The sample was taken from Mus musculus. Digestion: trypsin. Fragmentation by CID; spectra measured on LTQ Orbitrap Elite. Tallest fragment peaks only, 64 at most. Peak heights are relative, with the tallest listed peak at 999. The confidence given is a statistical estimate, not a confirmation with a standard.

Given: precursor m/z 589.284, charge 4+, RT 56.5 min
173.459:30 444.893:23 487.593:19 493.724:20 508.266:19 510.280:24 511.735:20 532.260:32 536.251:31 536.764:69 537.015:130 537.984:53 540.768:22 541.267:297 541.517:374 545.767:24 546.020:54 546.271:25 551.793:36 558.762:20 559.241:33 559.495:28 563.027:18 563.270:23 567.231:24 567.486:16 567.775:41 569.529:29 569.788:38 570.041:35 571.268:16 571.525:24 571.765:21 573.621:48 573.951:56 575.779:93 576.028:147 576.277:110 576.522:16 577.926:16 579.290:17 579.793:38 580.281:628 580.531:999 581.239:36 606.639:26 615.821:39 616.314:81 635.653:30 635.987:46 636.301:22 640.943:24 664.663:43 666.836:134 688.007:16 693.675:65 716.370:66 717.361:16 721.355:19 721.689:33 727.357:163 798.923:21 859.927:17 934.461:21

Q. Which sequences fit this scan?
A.
1) SSTSSSVGTEVTETPAHSVPHTR (99%)

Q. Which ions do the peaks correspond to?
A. 510.280 y4; 551.793 y10^2; 616.314 y11^2; 666.836 y12^2; 444.893 y12^3; 716.370 y13^2; 859.927 y16^2; 573.621 y16^3; 606.639 y17^3; 635.653 y18^3; 664.663 y19^3; 693.675 y20^3; 727.357 y21^3; 545.767 y21^4; 546.020 y21^4 iso1; 546.271 y21^4 iso2; 573.951 y16^3 iso1; 635.987 y18^3 iso1